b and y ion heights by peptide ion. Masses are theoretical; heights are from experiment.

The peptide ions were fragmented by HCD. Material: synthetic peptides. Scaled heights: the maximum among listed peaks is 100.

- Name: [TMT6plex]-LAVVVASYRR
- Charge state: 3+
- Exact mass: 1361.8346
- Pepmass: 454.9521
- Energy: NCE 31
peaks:
175.119	48.0 y(1)
247.645	4.0 y(3)^2
291.161	8.0 y(4)^2
326.680	15.0 y(5)^2
331.220	1.0 y(2)
343.254	10.0 b(1)
376.214	14.0 y(6)^2
414.291	31.0 b(2)
425.748	7.0 y(7)^2
475.283	4.0 y(8)^2
494.283	6.0 y(3)
510.801	16.0 y(9)^2
513.360	99.0 b(3)
581.315	18.0 y(4)
594.869	31.0 b(9)^2
612.428	100.0 b(4)
652.353	31.0 y(5)
711.497	20.0 b(5)
751.421	15.0 y(6)
782.534	4.0 b(6)
850.489	5.0 y(7)
869.566	2.0 b(7)

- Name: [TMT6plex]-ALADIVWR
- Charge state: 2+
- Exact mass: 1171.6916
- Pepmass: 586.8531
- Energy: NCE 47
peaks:
175.119	38.0 y(1)
301.207	25.0 b(1)
361.198	9.0 y(2)
414.291	15.0 b(2)
460.267	5.0 y(3)
485.328	8.0 b(3)
573.351	28.0 y(4)
600.355	100.0 b(4)
688.378	2.0 y(5)
713.440	14.0 b(5)
759.415	4.0 y(6)
872.499	3.0 y(7)

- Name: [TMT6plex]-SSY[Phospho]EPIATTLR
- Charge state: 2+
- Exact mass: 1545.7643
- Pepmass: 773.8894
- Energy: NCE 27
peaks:
175.119	75.0 y(1)
288.203	20.0 y(2)
317.202	52.0 b(1)
389.251	21.0 y(3)
404.234	8.0 b(2)
490.298	37.0 y(4)
561.336	100.0 y(5)
647.264	9.0 b(3)
771.472	70.0 y(7)
776.307	66.0 b(4)
986.443	83.0 b(6)
1057.480	29.0 b(7)
1230.577	24.0 y(10)
1372.660	13.0 b(10)

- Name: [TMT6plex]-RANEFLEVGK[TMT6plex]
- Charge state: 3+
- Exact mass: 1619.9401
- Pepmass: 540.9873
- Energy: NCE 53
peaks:
193.639	31.0 b(1)^2
229.158	8.0 b(2)^2
286.179	42.0 b(3)^2
350.701	100.0 b(4)^2
376.276	21.0 y(1)
386.271	14.0 b(1)
424.235	19.0 b(5)^2
433.297	69.0 y(2)
457.308	8.0 b(2)
480.777	4.0 b(6)^2
532.366	19.0 y(3)
545.298	3.0 b(7)^2
571.351	12.0 b(3)
661.408	7.0 y(4)
700.394	25.0 b(4)
774.492	2.0 y(5)
847.462	7.0 b(5)
960.546	2.0 b(6)
1089.589	1.0 b(7)

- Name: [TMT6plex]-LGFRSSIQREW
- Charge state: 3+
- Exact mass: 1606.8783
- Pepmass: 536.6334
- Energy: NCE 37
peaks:
205.097	45.0 y(1)
334.140	5.0 y(2)
343.254	35.0 b(1)
352.226	100.0 b(4)^2
366.195	5.0 y(5)^2
395.742	20.0 b(5)^2
400.276	80.0 b(2)
439.258	45.0 b(6)^2
490.241	30.0 y(3)
495.800	85.0 b(7)^2
547.344	70.0 b(3)
559.830	100.0 b(8)^2
618.299	85.0 y(4)
633.323	80.0 y(10)^2
731.383	35.0 y(5)
818.416	35.0 y(6)
905.448	50.0 y(7)

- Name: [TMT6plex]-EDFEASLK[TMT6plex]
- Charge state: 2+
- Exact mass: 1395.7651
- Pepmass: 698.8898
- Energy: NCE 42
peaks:
359.213	27.0 b(1)
376.276	44.0 y(1)
474.240	100.0 b(2)
489.360	16.0 y(2)
576.392	20.0 y(3)
621.308	23.0 b(3)
647.429	20.0 y(4)
750.351	49.0 b(4)
776.472	6.0 y(5)
821.388	25.0 b(5)
908.420	18.0 b(6)
923.540	8.0 y(6)
1021.504	3.0 b(7)
1038.567	4.0 y(7)

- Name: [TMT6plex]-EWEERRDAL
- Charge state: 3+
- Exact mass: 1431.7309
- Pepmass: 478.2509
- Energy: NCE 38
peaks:
132.102	26.6 y(1)
203.139	5.3 y(2)
315.688	38.3 y(5)^2
359.213	72.4 b(1)
380.209	100.0 y(6)^2
444.730	1.1 y(7)^2
474.267	9.6 y(4)
480.243	6.4 b(5)^2
537.770	29.8 y(8)^2
545.292	53.2 b(2)
558.293	5.3 b(6)^2
615.807	2.1 b(7)^2
674.335	60.6 b(3)
803.377	10.6 b(4)

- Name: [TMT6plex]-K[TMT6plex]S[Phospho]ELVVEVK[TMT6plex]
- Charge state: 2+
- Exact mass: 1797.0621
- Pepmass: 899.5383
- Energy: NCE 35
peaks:
376.276	100.0 y(1)
475.344	68.0 y(2)
498.780	4.0 b(4)^2
548.314	5.0 b(5)^2
587.428	53.0 b(1)
604.387	41.0 y(3)
662.370	8.0 b(7)^2
703.455	40.0 y(4)
802.524	21.0 y(5)
915.608	19.0 y(6)
996.553	3.0 b(4)
1044.650	23.0 y(7)
1095.622	11.0 b(5)
1194.690	5.0 b(6)
1323.733	6.0 b(7)
1422.801	4.0 b(8)

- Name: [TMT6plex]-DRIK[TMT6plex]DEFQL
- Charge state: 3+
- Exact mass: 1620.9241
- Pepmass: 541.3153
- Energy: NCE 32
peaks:
132.102	26.9 y(1)
251.153	19.2 b(2)^2
260.160	19.2 y(2)
345.197	26.9 b(1)
486.324	7.7 b(4)^2
543.837	100.0 b(5)^2
608.359	15.4 b(6)^2
639.374	19.2 y(8)^2
681.893	23.1 b(7)^2
745.922	19.2 b(8)^2

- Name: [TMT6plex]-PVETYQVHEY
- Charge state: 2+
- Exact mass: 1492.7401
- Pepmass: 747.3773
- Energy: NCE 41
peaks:
182.081	7.0 y(1)
311.124	1.0 y(2)
327.223	2.0 b(1)
426.291	25.0 b(2)
448.183	11.0 y(3)
555.334	70.0 b(3)
656.382	100.0 b(4)
819.445	61.0 b(5)
947.504	79.0 b(6)
1046.572	12.0 b(7)

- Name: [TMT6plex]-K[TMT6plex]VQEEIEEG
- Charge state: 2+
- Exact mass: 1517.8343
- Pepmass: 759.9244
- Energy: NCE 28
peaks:
205.082	3.0 y(2)
334.124	4.0 y(3)
447.209	1.0 y(4)
472.302	17.0 b(4)^2
536.824	84.0 b(5)^2
587.428	7.0 b(1)
593.366	66.0 b(6)^2
657.887	100.0 b(7)^2
686.497	4.0 b(2)
722.408	72.0 b(8)^2
814.555	3.0 b(3)
943.598	2.0 b(4)
1072.640	6.0 b(5)
1185.724	4.0 b(6)
1314.767	2.0 b(7)

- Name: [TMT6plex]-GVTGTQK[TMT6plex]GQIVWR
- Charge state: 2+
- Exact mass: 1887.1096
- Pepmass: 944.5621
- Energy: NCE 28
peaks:
175.119	100.0 y(1)
287.192	25.0 b(1)
361.198	41.0 y(2)
386.260	56.0 b(2)
460.267	50.0 y(3)
487.308	43.0 b(3)
573.351	23.0 y(4)
658.390	24.0 b(9)^2
701.409	25.0 y(5)
714.932	42.0 b(10)^2
751.936	31.0 y(11)^2
758.431	42.0 y(6)
764.467	74.0 b(11)^2
857.506	51.0 b(12)^2
1130.693	23.0 b(7)
1401.816	30.0 y(10)
1502.864	20.0 y(11)

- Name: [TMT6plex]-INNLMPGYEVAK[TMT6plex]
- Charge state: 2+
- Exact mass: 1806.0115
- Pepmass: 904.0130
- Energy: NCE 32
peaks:
343.254	21.0 b(1)
376.276	26.0 y(1)
447.313	20.0 y(2)
457.297	10.0 b(2)
496.784	2.0 y(7)^2
546.381	13.0 y(3)
571.340	22.0 b(3)
684.424	47.0 b(4)
815.465	76.0 b(5)
912.517	2.0 b(6)
969.539	3.0 b(7)
992.561	100.0 y(7)
1123.602	23.0 y(8)
1132.602	4.0 b(8)
1236.686	6.0 y(9)
1261.645	8.0 b(9)
1350.729	6.0 y(10)
1360.713	6.0 b(10)
1431.750	5.0 b(11)
1464.772	11.0 y(11)